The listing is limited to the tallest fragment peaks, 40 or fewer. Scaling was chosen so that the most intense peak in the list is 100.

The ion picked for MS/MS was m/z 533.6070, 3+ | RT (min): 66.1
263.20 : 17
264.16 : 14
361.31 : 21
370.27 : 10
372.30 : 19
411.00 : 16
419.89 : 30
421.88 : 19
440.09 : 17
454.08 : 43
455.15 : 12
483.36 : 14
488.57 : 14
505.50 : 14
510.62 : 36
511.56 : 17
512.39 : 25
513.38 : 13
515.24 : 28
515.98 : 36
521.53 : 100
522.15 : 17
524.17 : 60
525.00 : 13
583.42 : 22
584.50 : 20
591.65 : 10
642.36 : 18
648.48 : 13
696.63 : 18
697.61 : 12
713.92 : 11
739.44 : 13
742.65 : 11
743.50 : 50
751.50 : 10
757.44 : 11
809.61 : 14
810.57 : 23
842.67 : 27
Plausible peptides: {"EK[Label:13C(6)15N(2)]FNTEVTENLMK[Label:13C(6)15N(2)]": "medium, 65%"}
Observed mass: 1597.799 Da
What each peak is:
372.30 → y6^2
419.89 → b7-H2O^2
421.88 → y7^2
642.36 → y5
743.50 → y6
757.44 → b6
842.67 → y7

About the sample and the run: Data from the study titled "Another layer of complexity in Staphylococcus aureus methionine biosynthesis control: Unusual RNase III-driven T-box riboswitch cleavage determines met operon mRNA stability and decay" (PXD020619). Species sampled: Staphylococcus aureus subsp. aureus str. Newman. The protease used was trypsin. For these spectra the fragmentation method was CID. The fragment scans are low resolution (about ±0.5 m/z).